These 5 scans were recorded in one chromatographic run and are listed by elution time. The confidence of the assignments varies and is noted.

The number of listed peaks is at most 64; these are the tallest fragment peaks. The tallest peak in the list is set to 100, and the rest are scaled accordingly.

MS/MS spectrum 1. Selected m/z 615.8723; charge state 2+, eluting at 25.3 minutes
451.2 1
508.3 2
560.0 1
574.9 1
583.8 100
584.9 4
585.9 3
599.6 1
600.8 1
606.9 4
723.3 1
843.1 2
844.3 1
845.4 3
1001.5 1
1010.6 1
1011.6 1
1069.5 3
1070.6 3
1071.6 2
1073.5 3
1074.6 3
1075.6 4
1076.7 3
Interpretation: no reliable match

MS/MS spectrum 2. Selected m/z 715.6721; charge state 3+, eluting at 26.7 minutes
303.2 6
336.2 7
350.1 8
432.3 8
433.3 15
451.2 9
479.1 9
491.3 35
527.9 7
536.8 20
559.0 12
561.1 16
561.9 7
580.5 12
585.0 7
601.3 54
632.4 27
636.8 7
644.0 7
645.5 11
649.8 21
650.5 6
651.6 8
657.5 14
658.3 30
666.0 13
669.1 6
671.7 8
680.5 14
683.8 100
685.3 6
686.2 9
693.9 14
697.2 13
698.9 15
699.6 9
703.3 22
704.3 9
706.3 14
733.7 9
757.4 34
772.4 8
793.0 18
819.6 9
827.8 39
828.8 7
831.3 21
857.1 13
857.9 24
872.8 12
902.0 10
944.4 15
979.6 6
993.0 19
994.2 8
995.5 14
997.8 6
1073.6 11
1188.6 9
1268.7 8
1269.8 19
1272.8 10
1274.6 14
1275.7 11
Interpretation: [TMTpro]-ADAHEEDELQAAEEQR - 99%
Calculated mass: 2143.9943 Da
Assigned peaks:
303.2 6 y2
336.2 7 ?
350.1 8 b4^2
432.3 8 y3
433.3 15 ?
451.2 9 ?
479.1 9 b6^2
491.3 35 b2
527.9 7 ?
536.8 20 b7^2
559.0 12 ?
561.1 16 y4
561.9 7 ?
580.5 12 ?
585.0 7 ?
601.3 54 b8^2
632.4 27 y5
636.8 7 ?
644.0 7 ?
645.5 11 ?
649.8 21 ?
650.5 6 y11-18^2
651.6 8 ?
657.5 14 ?
658.3 30 b9^2
666.0 13 ?
669.1 6 ?
671.7 8 ?
680.5 14 ?
683.8 100 ?
685.3 6 y6-18
686.2 9 y6-17
693.9 14 ?
697.2 13 ?
698.9 15 ?
699.6 9 ?
703.3 22 y6
704.3 9 y6 13C
706.3 14 ?
733.7 9 ?
757.4 34 b11^2
772.4 8 ?
793.0 18 b12^2
819.6 9 ?
827.8 39 y14^2
828.8 7 ?
831.3 21 y7
857.1 13 ?
857.9 24 ?
872.8 12 ?
902.0 10 ?
944.4 15 y8
979.6 6 ?
993.0 19 ?
994.2 8 ?
995.5 14 ?
997.8 6 ?
1073.6 11 y9
1188.6 9 y10
1268.7 8 ?
1269.8 19 ?
1272.8 10 ?
1274.6 14 ?
1275.7 11 ?

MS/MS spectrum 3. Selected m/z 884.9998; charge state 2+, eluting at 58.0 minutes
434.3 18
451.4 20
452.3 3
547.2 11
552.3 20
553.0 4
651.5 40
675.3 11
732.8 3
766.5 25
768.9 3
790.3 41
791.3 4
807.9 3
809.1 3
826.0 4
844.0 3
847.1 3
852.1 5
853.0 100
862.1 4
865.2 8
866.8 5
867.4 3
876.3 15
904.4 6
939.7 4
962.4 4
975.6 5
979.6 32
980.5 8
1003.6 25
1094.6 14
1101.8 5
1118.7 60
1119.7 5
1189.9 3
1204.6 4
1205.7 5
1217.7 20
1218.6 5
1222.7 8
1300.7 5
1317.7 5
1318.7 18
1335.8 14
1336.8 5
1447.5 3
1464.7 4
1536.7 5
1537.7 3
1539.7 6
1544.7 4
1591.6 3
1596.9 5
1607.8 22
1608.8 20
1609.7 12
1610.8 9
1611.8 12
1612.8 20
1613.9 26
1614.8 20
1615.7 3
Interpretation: [TMTpro]-ELQDNVDVTK[TMTpro] - 99%
Calculated mass: 1767.9864 Da
Assigned peaks:
434.3 18 b1
451.4 20 y1
452.3 3 y1 13C
547.2 11 ?
552.3 20 y2
553.0 4 ?
651.5 40 y3
675.3 11 b3
732.8 3 ?
766.5 25 y4
768.9 3 ?
790.3 41 b4
791.3 4 b4 13C
807.9 3 ?
809.1 3 ?
826.0 4 ?
844.0 3 ?
847.1 3 ?
852.1 5 ?
853.0 100 ?
862.1 4 ?
865.2 8 ?
866.8 5 ?
867.4 3 ?
876.3 15 precursor-18^2
904.4 6 b5
939.7 4 ?
962.4 4 ?
975.6 5 a6
979.6 32 y6
980.5 8 y6 13C
1003.6 25 b6
1094.6 14 y7
1101.8 5 ?
1118.7 60 b7
1119.7 5 b7 13C
1189.9 3 ?
1204.6 4 y8-18
1205.7 5 y8-17
1217.7 20 b8
1218.6 5 b8 13C
1222.7 8 y8
1300.7 5 b9-18
1317.7 5 y9-18
1318.7 18 b9
1335.8 14 y9
1336.8 5 y9 13C
1447.5 3 ?
1464.7 4 ?
1536.7 5 ?
1537.7 3 ?
1539.7 6 ?
1544.7 4 ?
1591.6 3 ?
1596.9 5 ?
1607.8 22 ?
1608.8 20 ?
1609.7 12 ?
1610.8 9 ?
1611.8 12 ?
1612.8 20 ?
1613.9 26 ?
1614.8 20 ?
1615.7 3 ?

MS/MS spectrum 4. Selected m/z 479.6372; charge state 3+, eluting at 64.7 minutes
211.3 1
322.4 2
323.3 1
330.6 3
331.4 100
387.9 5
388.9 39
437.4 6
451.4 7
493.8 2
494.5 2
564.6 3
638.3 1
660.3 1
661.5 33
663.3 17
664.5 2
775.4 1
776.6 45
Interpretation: [TMTpro]-ETQIPLK[TMTpro] - 99%
Calculated mass: 1435.8896 Da
Assigned peaks:
211.3 1 ?
322.4 2 ?
323.3 1 ?
330.6 3 ?
331.4 100 y3^2
387.9 5 y4^2
388.9 39 b4^2
437.4 6 b5^2
451.4 7 y1
493.8 2 ?
494.5 2 ?
564.6 3 y2
638.3 1 ?
660.3 1 ?
661.5 33 y3
663.3 17 b3
664.5 2 ?
775.4 1 ?
776.6 45 b4

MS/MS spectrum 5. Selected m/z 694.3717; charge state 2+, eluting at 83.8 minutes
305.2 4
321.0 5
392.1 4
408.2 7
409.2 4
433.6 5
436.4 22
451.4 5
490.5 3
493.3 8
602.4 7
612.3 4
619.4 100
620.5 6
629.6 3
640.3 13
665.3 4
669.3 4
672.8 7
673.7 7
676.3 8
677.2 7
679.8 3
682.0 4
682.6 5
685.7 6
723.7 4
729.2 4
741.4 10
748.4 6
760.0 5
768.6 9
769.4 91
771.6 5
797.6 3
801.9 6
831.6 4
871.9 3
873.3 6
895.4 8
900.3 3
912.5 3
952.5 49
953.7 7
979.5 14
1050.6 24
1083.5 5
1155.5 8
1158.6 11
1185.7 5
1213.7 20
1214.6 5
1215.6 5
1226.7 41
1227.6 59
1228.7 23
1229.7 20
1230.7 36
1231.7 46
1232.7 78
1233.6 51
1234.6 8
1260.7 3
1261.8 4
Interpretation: [TMTpro]-MGFEPLAYR - 99%
Calculated mass: 1386.7290 Da
Assigned peaks:
305.2 4 ?
321.0 5 ?
392.1 4 ?
408.2 7 a1
409.2 4 y3
433.6 5 ?
436.4 22 b1
451.4 5 ?
490.5 3 ?
493.3 8 b2
602.4 7 y5-17
612.3 4 a3
619.4 100 y5
620.5 6 y5 13C
629.6 3 ?
640.3 13 b3
665.3 4 ?
669.3 4 ?
672.8 7 ?
673.7 7 ?
676.3 8 ?
677.2 7 ?
679.8 3 ?
682.0 4 ?
682.6 5 ?
685.7 6 ?
723.7 4 ?
729.2 4 ?
741.4 10 a4
748.4 6 y6
760.0 5 ?
768.6 9 ?
769.4 91 b4
771.6 5 ?
797.6 3 ?
801.9 6 ?
831.6 4 ?
871.9 3 ?
873.3 6 ?
895.4 8 y7
900.3 3 ?
912.5 3 ?
952.5 49 y8
953.7 7 y8 13C
979.5 14 b6
1050.6 24 b7
1083.5 5 ?
1155.5 8 ?
1158.6 11 ?
1185.7 5 a8
1213.7 20 b8
1214.6 5 b8 13C
1215.6 5 ?
1226.7 41 ?
1227.6 59 ?
1228.7 23 ?
1229.7 20 ?
1230.7 36 ?
1231.7 46 ?
1232.7 78 ?
1233.6 51 ?
1234.6 8 ?
1260.7 3 ?
1261.8 4 ?

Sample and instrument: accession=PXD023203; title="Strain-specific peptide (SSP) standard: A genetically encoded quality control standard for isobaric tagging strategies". Sample from Mus musculus. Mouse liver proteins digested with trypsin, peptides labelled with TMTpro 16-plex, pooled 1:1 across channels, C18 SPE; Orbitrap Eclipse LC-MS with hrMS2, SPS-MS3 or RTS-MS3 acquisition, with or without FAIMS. Sample details: material: liver; mixed channels: liver from 8 mouse strains (129S1/SvImJ, A/J, C57BL/6J, CAST/EiJ, NOD/ShiLtJ, NZO/HlLtJ, PWK/PhJ, WSB/EiJ). Proteins were proteolysed with trypsin. Acquisition: CID on Orbitrap Eclipse. Low-resolution MS/MS; allow 0.5 m/z on fragment masses.